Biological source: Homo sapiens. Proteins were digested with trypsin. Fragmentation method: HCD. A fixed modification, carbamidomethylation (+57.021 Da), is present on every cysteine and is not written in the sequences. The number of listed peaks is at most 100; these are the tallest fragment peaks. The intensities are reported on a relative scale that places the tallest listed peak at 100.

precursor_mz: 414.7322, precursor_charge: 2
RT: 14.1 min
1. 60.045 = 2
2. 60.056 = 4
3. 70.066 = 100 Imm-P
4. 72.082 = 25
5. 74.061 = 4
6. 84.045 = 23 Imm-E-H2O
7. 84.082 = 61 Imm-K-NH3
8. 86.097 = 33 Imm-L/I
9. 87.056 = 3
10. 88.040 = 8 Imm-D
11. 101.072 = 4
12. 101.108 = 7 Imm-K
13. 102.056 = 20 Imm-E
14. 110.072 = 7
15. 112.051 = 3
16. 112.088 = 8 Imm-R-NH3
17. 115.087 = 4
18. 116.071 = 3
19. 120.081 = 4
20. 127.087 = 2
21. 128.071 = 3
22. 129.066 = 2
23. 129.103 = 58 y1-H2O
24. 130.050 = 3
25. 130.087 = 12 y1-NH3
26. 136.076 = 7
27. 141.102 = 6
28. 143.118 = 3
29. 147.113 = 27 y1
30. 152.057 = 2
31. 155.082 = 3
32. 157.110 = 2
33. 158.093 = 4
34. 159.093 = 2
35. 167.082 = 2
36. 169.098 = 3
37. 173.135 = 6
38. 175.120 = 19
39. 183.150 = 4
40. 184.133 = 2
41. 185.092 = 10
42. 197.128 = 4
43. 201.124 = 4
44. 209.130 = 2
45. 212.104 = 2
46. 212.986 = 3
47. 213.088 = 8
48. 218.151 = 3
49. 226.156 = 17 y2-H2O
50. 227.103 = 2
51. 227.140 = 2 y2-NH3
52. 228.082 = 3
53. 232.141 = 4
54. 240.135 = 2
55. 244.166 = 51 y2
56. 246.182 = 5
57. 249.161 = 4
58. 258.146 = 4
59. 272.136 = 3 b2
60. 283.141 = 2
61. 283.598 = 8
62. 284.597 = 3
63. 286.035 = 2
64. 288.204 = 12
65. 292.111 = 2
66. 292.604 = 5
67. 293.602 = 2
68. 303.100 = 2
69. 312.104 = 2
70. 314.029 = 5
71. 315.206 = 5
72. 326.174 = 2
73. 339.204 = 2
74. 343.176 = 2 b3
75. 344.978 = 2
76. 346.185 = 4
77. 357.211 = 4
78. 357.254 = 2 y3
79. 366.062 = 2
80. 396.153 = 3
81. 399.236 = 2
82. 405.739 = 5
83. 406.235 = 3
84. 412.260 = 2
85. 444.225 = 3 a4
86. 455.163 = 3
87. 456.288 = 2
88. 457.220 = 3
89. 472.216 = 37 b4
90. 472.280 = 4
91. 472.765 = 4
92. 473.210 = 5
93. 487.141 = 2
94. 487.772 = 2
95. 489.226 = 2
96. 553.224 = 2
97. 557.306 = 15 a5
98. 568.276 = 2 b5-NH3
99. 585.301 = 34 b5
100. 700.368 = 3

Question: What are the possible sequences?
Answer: RDAELPK
Estimated confidence: good

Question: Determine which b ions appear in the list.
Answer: b2, b3, b4 and b5.